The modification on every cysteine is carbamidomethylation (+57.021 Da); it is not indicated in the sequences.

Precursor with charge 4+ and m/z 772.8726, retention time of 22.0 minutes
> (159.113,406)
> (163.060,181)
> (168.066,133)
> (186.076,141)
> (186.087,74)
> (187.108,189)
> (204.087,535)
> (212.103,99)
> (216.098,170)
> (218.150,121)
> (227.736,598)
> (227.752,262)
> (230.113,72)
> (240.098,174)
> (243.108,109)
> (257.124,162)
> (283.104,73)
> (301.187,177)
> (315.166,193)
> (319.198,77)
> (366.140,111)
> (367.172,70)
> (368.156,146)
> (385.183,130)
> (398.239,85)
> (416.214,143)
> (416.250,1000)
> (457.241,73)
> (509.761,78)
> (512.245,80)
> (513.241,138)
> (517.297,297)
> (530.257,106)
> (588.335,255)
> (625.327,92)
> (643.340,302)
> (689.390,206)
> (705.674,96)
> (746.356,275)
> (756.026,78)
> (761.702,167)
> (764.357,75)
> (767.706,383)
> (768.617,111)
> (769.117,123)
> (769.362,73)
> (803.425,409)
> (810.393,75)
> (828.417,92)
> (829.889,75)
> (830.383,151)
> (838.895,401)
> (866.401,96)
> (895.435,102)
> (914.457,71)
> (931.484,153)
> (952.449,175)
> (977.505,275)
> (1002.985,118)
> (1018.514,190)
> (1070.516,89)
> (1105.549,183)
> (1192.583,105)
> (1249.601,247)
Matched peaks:
301.19 y3+ +PGK
257.12 b2+ +QQ
385.18 b3+ +Q
513.24 b4+ +Q
769.36 b6+ +QQ
187.11 y2-NH3+
895.44 y15-H2O++
240.10 b2-NH3+
367.17 b3-H2O+
368.16 b3-NH3+
768.62 parent-NH3++++
ID: QQQQQQQQQQQQQQQQQHVTSWPGK
Reliability: uncertain, 60%
Other candidates: n/a
Neutral mass: 3087.461 Da
Probably co-isolated: SVQTNLGQNQGSSSQNTATPTAK/3 at m/z 773.71, with y2+ 218.15, b3+ 315.17, y3+ 319.20, b4+ 416.21, y4+ 416.25, y5+ 517.30, b5+ 530.26, y6+ 588.34, b6+ 643.34, y8+ 803.43, b8+ 828.42, y9+ 931.48, y10+ 1018.51, b10+ 1070.52, y11+ 1105.55, y12+ 1192.58, y13+ 1249.60

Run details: Enzyme: trypsin. Fragmentation type: HCD.